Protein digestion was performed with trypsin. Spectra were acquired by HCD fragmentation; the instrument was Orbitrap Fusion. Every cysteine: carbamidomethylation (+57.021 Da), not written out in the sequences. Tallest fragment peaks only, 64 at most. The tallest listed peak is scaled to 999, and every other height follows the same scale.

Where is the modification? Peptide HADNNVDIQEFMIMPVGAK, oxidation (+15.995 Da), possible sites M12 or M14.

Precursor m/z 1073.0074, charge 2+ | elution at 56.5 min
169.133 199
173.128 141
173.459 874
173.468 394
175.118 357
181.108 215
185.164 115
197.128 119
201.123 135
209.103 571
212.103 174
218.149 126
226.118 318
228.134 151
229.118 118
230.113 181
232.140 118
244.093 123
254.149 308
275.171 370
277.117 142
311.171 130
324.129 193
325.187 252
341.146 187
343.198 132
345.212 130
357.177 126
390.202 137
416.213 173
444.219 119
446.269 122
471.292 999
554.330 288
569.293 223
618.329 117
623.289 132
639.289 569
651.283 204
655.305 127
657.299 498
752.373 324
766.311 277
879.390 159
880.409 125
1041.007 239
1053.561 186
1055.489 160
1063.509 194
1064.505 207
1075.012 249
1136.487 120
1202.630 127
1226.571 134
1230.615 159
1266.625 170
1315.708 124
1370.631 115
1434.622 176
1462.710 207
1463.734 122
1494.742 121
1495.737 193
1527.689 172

Modification at M14 explains y6 at 618.329 and b13 at 1527.689; modification at M12 does not. site: M14 | peptide: HADNNVDIQEFMIM(+15.99)PVGAK.

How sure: near certain, 99%
Ions assigned: 471.29 -> y5; 209.10 -> b2; 275.17 -> y3; 254.15 -> int PVG; 554.33 -> y6-CH4SO; 766.31 -> b7; 325.19 -> int PVGA; 1041.01 -> parent-CH4SO²⁺; 181.11 -> a2; 1064.51 -> parent-NH3²⁺; 651.28 -> b6; 324.13 -> b3; 1495.74 -> y13 iso1; 1527.69 -> b13; 1266.63 -> y11; 879.39 -> b8; 228.13 -> int VGA; 201.12 -> y2-NH3; 623.29 -> a6; 218.15 -> y2; 357.18 -> int DIQ; 1315.71 -> y12-CH4SO; 1494.74 -> y13; 1136.49 -> b10; 618.33 -> y6